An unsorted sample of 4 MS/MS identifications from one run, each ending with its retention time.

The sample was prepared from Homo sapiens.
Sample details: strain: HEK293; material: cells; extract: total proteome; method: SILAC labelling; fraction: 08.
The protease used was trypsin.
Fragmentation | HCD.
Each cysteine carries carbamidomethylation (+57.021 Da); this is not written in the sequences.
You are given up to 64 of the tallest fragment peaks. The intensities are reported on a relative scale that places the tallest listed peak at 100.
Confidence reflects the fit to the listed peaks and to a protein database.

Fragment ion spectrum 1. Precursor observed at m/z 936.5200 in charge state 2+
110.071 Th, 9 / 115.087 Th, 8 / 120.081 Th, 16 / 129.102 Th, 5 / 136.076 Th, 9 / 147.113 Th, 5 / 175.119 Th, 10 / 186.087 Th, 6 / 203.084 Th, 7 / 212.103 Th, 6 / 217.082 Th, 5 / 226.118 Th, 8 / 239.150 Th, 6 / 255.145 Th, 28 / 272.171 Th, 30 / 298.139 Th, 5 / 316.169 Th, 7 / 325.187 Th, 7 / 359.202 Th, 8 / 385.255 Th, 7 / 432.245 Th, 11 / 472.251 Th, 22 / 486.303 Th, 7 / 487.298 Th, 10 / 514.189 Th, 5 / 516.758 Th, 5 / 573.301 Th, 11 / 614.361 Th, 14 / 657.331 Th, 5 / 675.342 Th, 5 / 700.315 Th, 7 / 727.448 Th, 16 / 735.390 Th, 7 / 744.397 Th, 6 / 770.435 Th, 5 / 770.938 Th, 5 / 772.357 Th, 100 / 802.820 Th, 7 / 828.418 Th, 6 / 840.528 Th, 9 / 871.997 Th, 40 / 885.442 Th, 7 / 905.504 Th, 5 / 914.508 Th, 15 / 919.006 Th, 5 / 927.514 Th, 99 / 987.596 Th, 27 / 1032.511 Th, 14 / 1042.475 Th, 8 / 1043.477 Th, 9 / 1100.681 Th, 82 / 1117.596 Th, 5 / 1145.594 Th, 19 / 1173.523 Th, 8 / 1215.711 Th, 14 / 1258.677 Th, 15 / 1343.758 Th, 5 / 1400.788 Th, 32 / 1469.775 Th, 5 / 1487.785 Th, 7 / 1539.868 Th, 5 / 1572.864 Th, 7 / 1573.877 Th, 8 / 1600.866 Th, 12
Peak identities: 175.119 y1 | 272.171 y2 | 385.255 y3 | 486.303 y4 | 614.361 y5 | 727.448 y6 | 840.528 y7 | 987.596 y8 | 1100.681 y9 | 1215.711 y10 | 1343.758 y11 | 1400.788 y12 | 871.997 y15++ | 217.082 b2 | 472.251 b4 | 657.331 b6 | 772.357 b7 | 885.442 b8 | 1032.511 b9 | 516.758 b9++ | 1145.594 b10 | 573.301 b10++ | 1258.677 b11 | 1487.785 b13 | 744.397 b13++ | 1600.866 b14 | 255.145 y2-NH3 | 1539.868 y13-NH3 | 770.435 y13-NH3++ | 298.139 b3-H2O | 1469.775 b13-H2O | 735.390 b13-H2O++ | 1117.596 a10 | 1572.864 a14 | 927.514 p-H2O++ | 186.087 int GQ | 120.081 F immonium | 770.938 y13-NH3++ iso1 | 1573.877 a14 iso1
Proposed peptides:
- ESVRGQDIFIIQTIPR (0.99)
Eluted at 56.2 min

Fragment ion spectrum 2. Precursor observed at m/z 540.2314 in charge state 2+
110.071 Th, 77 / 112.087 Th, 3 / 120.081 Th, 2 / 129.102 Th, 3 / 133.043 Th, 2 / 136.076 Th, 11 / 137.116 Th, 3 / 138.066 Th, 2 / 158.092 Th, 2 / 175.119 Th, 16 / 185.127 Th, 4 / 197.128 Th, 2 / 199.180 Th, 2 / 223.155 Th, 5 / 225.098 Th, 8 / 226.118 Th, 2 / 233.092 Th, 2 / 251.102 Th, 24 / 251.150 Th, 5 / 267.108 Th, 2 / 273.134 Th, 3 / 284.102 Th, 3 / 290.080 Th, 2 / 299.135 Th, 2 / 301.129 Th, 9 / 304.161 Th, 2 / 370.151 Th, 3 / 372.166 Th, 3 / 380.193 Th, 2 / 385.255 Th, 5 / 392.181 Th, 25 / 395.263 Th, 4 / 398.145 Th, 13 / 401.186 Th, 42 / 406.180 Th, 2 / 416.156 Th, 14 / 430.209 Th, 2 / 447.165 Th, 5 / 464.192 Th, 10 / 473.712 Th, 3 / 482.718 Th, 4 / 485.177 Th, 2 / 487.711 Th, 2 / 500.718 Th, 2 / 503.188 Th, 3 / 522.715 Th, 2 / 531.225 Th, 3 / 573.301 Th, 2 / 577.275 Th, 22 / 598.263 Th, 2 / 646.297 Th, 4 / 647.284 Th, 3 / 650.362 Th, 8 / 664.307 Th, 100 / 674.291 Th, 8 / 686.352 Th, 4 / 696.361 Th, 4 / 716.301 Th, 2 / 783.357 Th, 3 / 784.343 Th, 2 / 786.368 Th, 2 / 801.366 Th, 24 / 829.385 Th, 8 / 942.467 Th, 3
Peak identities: 175.119 y1 | 304.161 y2 | 464.192 y3 | 577.275 y4 | 664.307 y5 | 801.366 y6 | 401.186 y6++ | 482.718 y7++ | 416.156 b3 | 503.188 b4 | 158.092 y1-NH3 | 447.165 y3-NH3 | 646.297 y5-H2O | 647.284 y5-NH3 | 783.357 y6-H2O | 784.343 y6-NH3 | 392.181 y6-H2O++ | 473.712 y7-H2O++ | 398.145 b3-H2O | 485.177 b4-H2O | 598.263 b5-H2O | 251.102 a2 | 531.225 p-H2O++ | 225.098 int HS | 273.134 int YH-CO | 290.080 int CE | 301.129 int YH | 110.071 H immonium | 112.087 R-NH3 immonium | 133.043 C(cam) immonium | 136.076 Y immonium
Proposed peptides:
- DYHSLCER (0.99)
Eluted at 14.4 min

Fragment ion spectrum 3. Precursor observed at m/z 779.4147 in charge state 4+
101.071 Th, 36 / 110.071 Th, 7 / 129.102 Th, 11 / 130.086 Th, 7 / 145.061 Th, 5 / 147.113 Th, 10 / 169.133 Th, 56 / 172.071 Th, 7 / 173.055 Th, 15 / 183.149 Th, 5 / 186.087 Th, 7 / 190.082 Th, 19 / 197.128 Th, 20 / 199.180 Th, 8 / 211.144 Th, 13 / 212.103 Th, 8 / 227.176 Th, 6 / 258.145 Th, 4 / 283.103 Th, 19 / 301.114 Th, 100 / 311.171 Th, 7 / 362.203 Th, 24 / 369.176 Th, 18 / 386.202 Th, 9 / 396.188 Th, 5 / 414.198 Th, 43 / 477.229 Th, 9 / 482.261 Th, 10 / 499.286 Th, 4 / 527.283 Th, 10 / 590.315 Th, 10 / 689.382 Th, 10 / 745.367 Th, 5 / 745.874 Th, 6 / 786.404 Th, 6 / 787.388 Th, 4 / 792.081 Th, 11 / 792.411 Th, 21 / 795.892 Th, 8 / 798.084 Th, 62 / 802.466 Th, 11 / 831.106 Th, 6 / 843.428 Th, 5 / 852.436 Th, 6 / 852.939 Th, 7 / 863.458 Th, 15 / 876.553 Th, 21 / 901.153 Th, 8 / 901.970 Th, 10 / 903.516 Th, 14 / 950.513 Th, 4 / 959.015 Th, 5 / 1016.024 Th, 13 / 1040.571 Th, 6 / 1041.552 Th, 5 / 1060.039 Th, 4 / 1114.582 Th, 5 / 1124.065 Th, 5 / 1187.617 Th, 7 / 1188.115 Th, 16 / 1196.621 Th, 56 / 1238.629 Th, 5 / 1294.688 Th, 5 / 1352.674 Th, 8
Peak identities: 147.113 y1 | 362.203 y3 | 477.229 y4 | 590.315 y5 | 689.382 y6 | 802.466 y7 | 903.516 y8 | 1040.571 y9 | 1196.621 y22++ | 798.084 y22+++ | 831.106 y23+++ | 1294.688 y24++ | 863.458 y24+++ | 901.153 y25+++ | 173.055 b2 | 301.114 b3 | 414.198 b4 | 527.283 b5 | 129.102 y1-H2O | 130.086 y1-NH3 | 258.145 y2-NH3 | 1187.617 y22-H2O++ | 1188.115 y22-NH3++ | 283.103 b3-H2O | 396.188 b4-H2O | 145.061 a2 | 386.202 a4 | 499.286 a5 | 169.133 int PV-CO | 183.149 int LP-CO | 186.087 int GQ | 197.128 int PV | 199.180 int IL-CO | 211.144 int LP | 212.103 int PN | 227.176 int IL | 311.171 int VPN | 101.071 Q immonium | 110.071 H immonium
Proposed peptides:
- DGQILPVPNVVVRDVACGANHTLVLDSQK (0.99)
Eluted at 62.5 min

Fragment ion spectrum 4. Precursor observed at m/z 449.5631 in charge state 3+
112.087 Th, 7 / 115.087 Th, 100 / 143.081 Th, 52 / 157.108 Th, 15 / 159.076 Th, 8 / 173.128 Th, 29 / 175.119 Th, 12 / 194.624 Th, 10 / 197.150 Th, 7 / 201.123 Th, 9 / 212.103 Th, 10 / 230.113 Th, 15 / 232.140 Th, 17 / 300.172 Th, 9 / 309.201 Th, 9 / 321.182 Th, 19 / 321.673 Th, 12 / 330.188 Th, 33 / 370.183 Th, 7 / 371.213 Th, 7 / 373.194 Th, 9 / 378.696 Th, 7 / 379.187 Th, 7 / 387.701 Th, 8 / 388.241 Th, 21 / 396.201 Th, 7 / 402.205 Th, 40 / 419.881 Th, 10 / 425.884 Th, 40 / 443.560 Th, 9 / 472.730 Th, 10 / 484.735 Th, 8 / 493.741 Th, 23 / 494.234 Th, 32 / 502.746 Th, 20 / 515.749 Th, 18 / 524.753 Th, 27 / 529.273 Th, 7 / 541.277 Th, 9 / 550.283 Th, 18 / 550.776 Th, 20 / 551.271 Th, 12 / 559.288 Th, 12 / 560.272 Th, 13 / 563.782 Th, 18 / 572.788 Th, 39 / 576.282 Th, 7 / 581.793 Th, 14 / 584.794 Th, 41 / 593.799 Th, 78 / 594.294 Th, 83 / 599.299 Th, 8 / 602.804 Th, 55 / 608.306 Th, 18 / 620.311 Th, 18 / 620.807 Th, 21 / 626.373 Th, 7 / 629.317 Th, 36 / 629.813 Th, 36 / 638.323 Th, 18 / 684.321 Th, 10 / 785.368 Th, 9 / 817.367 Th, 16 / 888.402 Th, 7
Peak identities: 175.119 y1 | 232.140 y2 | 388.241 y3 | 194.624 y3++ | 330.188 y5++ | 387.701 y6++ | 502.746 y8++ | 559.288 y9++ | 373.194 y9+++ | 602.804 y10++ | 402.205 y10+++ | 638.323 y11++ | 425.884 y11+++ | 143.081 b2 | 230.113 b3 | 157.108 y1-H2O | 371.213 y3-NH3 | 321.182 y5-H2O++ | 321.673 y5-NH3++ | 378.696 y6-H2O++ | 379.187 y6-NH3++ | 493.741 y8-H2O++ | 494.234 y8-NH3++ | 550.283 y9-H2O++ | 550.776 y9-NH3++ | 593.799 y10-H2O++ | 594.294 y10-NH3++ | 629.317 y11-H2O++ | 629.813 y11-NH3++ | 212.103 b3-H2O | 115.087 a2 | 443.560 p-H2O+++ | 159.076 int AS | 173.128 int SL-CO | 201.123 int SL | 112.087 R-NH3 immonium
Proposed peptides:
- AASLTEDRDRGR (0.99)
Eluted at 5.6 min